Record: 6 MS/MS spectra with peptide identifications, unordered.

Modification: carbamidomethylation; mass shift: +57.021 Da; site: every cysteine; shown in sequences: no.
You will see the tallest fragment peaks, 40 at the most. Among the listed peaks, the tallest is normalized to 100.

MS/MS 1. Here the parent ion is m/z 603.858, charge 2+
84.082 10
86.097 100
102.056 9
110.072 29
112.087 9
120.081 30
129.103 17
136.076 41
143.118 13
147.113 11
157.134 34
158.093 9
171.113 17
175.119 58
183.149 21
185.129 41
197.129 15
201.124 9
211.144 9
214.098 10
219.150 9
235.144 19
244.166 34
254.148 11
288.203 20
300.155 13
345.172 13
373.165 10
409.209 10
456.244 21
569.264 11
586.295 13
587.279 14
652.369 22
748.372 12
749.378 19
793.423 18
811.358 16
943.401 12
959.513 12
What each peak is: 147.11 -> y1; 244.17 -> y2; 456.24 -> y4; 652.37 -> y6; 185.13 -> b2; 129.10 -> y1-H2O; 157.13 -> a2; 409.21 -> internal-PVPD; 84.08 -> imm. K-NH3; 86.10 -> imm. L/I
Call: ALLSAVPVPDPK
Estimated probability: 90%
Chemical formula: C56H95N13O16; Calculated monoisotopic mass: 1205.7020 Da; Explained intensity: 37%; Species: Streptomyces rimosus

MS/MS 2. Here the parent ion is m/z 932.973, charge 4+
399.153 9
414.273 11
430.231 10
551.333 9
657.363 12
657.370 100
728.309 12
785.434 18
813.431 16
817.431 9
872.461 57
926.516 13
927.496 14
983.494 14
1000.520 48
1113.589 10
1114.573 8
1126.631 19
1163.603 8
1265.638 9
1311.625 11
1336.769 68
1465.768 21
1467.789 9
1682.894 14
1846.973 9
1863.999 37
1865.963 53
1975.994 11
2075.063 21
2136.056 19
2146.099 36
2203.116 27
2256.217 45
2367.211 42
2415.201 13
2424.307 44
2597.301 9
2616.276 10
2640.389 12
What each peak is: 657.37 -> y6; 785.43 -> y7; 872.46 -> y8; 1000.52 -> y9; 1975.99 -> b19; 2075.06 -> b20; 2146.10 -> b21; 2203.12 -> b22; 2415.20 -> b24; 2616.28 -> b26; 983.49 -> y9-NH3
Call: AKAEELGLDWIAEIGAHGNVAGPDNSLQSQPSNAIR
Estimated probability: 90%
Chemical formula: C160H254N48O55; Calculated monoisotopic mass: 3727.8554 Da; Explained intensity: 39%; Species: Streptomyces rimosus

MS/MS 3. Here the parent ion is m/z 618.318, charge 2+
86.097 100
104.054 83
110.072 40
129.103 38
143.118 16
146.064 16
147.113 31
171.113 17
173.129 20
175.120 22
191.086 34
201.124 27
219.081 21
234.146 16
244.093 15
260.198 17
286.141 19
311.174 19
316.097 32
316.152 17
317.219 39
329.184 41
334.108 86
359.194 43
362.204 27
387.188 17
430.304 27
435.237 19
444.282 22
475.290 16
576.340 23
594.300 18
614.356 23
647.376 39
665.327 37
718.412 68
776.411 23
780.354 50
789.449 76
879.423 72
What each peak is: 147.11 -> y1; 234.15 -> y2; 362.20 -> y3; 475.29 -> y4; 576.34 -> y5; 647.38 -> y6; 718.41 -> y7; 789.45 -> y8; 219.08 -> b2; 334.11 -> b3; 129.10 -> y1-H2O; 316.10 -> b3-H2O; 191.09 -> a2; 311.17 -> internal-LQS-H2O; 316.15 -> internal-SDL; 329.18 -> internal-LQS; 387.19 -> internal-SDLA; 86.10 -> imm. L/I; 104.05 -> imm. M
Call: MSDLAAATLQSK
Estimated probability: 99%
Chemical formula: C51H90N14O19S; Calculated monoisotopic mass: 1234.6227 Da; Explained intensity: 57%; Species: Streptomyces rimosus

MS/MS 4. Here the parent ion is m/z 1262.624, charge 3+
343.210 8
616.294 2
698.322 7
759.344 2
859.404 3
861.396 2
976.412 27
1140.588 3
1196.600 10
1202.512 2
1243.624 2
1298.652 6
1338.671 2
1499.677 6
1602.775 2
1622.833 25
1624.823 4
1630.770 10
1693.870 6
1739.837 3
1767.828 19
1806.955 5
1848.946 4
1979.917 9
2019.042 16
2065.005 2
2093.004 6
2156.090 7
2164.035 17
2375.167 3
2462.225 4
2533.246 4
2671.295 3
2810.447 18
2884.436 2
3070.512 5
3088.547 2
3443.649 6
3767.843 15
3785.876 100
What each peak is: 343.21 -> y3; 859.40 -> y7; 1140.59 -> y10; 1298.65 -> y12; 1622.83 -> y15; 1693.87 -> y16; 1806.96 -> y17; 2019.04 -> y19; 2156.09 -> y20; 2810.45 -> y26; 3088.55 -> y28; 698.32 -> b6; 861.40 -> b7; 976.41 -> b8; 1202.51 -> b10; 759.34 -> b13 2+; 1630.77 -> b14; 1767.83 -> b15; 1979.92 -> b17; 2093.00 -> b18; 2164.04 -> b19; 3443.65 -> b31; 3070.51 -> y28-H2O; 1499.68 -> b13-H2O; 1602.78 -> a14; 1739.84 -> a15; 2065.01 -> a18; 3785.88 -> parent
Call: RQNSPDYDPETLTLHPDLAPNLTGPAIHYTDAPR
Estimated probability: 90%
Chemical formula: C166H253N47O55; Calculated monoisotopic mass: 3784.8445 Da; Explained intensity: 86%; Species: Streptomyces rimosus

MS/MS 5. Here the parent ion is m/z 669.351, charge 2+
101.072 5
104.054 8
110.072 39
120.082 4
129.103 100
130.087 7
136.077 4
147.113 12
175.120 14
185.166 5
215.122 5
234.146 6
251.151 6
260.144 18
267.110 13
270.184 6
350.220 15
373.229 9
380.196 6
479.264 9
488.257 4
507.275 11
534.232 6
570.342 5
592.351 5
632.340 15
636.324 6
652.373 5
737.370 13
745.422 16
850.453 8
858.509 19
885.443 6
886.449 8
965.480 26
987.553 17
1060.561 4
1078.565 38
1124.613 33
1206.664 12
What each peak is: 147.11 -> y1; 234.15 -> y2; 507.28 -> y5; 636.32 -> y6; 737.37 -> y7; 850.45 -> y8; 965.48 -> y9; 1078.57 -> y10; 1206.66 -> y11; 260.14 -> b2; 373.23 -> b3; 488.26 -> b4; 129.10 -> y1-H2O; 130.09 -> y1-NH3; 1060.56 -> y10-H2O; 104.05 -> imm. M
Call: MKIDLTETTASK
Estimated probability: 99%
Chemical formula: C56H100N14O21S; Calculated monoisotopic mass: 1336.6908 Da; Explained intensity: 51%; Species: Streptomyces rimosus

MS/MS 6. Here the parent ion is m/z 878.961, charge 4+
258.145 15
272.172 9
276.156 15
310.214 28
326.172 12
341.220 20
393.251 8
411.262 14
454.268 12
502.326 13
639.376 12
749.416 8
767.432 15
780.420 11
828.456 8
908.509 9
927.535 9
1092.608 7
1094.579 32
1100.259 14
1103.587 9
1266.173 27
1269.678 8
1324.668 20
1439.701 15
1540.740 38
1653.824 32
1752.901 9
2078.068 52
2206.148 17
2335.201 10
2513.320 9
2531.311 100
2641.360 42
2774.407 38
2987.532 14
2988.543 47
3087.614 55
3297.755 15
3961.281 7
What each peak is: 276.16 -> y2; 502.33 -> y4; 780.42 -> y6; 908.51 -> y7; 1094.58 -> y9; 1324.67 -> y11; 1439.70 -> y12; 1540.74 -> y13; 1653.82 -> y14; 1752.90 -> y15; 2078.07 -> y18; 2206.15 -> y19; 1103.59 -> y19 2+; 2335.20 -> y20; 2531.31 -> y22; 1266.17 -> y22 2+; 2774.41 -> y24; 2988.54 -> y26; 3087.61 -> y27; 3297.76 -> y29; 258.15 -> y2-H2O; 2513.32 -> y22-H2O; 2641.36 -> y23-H2O; 310.21 -> internal-PIV; 326.17 -> internal-PVE; 411.26 -> internal-PIVT; 454.27 -> internal-PVEK; 639.38 -> internal-PIVTLD
Call: SQPIVTLDQPVEKPDLVLTDTEGEKYDLIEK
Estimated probability: 99%
Chemical formula: C156H254N36O55; Calculated monoisotopic mass: 3511.8185 Da; Explained intensity: 85%; Species: Streptomyces rimosus

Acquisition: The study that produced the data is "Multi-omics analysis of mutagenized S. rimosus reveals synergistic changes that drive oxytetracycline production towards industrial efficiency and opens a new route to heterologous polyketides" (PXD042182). Taxonomy: Streptomyces rimosus subsp. rimosus. Digestion protease: trypsin. Mass spectrometer used: Q Exactive HF. The software merged each recognised isotope cluster into one peak at charge 1.